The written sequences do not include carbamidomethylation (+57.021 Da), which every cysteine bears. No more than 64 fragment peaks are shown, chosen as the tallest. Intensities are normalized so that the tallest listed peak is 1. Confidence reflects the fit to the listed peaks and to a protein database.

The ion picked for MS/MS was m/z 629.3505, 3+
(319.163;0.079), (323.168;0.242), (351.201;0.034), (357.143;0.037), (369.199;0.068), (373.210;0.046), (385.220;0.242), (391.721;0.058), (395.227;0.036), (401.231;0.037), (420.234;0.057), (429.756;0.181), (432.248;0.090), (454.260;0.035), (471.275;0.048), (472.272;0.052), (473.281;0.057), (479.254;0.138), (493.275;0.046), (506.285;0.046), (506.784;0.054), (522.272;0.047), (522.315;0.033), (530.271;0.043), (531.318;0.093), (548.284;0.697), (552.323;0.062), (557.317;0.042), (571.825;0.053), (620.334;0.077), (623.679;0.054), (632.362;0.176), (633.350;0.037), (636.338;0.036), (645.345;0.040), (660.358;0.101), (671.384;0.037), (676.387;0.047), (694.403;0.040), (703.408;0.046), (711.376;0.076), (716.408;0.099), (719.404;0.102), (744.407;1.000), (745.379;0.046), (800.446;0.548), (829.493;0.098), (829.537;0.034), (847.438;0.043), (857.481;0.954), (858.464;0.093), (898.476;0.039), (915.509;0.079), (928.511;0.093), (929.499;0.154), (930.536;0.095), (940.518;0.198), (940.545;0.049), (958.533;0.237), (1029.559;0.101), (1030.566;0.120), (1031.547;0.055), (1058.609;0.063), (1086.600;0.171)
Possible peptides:
* RLDYPVLTAGPATVLDGK (99%)
Mods: none
Formula: C85H140N22O26
Monoisotopic mass: 1885.0309 Da
Share of listed intensity explained: 74%
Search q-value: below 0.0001
Protein match: SusD/RagB family nutrient-binding outer membrane lipoprotein (BKM63_19115, A0A1J7BNC7)
Protein positions: 417-434
Order taken from the database: R1-D3, D16-K18
Assignments: 744.407 is b_6 | 857.481 is b_7 | 548.284 is b_4 | 800.446 is y_8 | 385.220 is b_3 | 323.168 is b_5(2+) | 958.533 is b_8 | 940.518 is b_8-H2O | 632.362 is y_6 | 1086.600 is b_10 | 1030.566 is b_9 iso1 | 719.404 is b_14-NH3(2+) | 1029.559 is b_9 | 716.408 is a_6 | 829.493 is a_7 | 930.536 is a_8 | 928.511 is y_10 | 531.318 is y_5 | 432.248 is y_4 | 319.163 is y_3 | 391.721 is y_8-H2O(2+) | 420.234 is b_7-H2O(2+) | 623.679 is precursor-NH3(3+) | 506.784 is b_9-NH3(2+) | 571.825 is y_12(2+) | 506.285 is b_9-H2O(2+) | 703.408 is y_7 | 530.271 is b_4-H2O | 645.345 is b_5

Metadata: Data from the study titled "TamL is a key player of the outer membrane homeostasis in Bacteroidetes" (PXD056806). Sampled organism(s): Flavobacterium johnsoniae. The sample: medium: CYE medium. Protein digestion was performed with trypsin. The measurements were made on timsTOF Pro.